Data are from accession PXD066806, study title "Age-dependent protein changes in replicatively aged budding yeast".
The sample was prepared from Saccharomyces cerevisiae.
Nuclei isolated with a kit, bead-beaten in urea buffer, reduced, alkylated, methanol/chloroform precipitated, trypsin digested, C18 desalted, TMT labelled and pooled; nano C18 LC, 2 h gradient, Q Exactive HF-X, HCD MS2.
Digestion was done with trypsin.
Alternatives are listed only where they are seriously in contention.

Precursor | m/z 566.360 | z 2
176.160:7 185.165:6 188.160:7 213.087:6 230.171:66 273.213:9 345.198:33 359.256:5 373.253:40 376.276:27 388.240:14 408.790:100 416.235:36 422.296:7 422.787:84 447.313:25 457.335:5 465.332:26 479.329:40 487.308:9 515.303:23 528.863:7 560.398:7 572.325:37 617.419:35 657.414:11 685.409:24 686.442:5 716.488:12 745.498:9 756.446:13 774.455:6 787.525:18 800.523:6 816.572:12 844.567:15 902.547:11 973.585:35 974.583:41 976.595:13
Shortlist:
- [+229.1629]-DAVGIAK[+229.1629] (high)
Elemental formula: C45[13C]8H92N10[15N]2O14
Calculated mass: 1130.7065 Da
Bond coverage: 6 of 6
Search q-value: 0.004
Precursor neutral mass: 1130.705 Da
Specificity: one end was not made by the enzyme
Explained peaks: 376.28 is y1 +K[+229.1629], 447.31 is y2 +A, 560.40 is y3 +I, 617.42 is y4 +G, 716.49 is y5 +V, 787.53 is y6 +A, 345.20 is b1 +[+229.1629]-D, 416.24 is b2 +A, 515.30 is b3 +V, 572.33 is b4 +G, 685.41 is b5 +I, 756.45 is b6 +A, 388.24 is a2, 487.31 is a3, 657.41 is a5, 230.17 is cleaved tag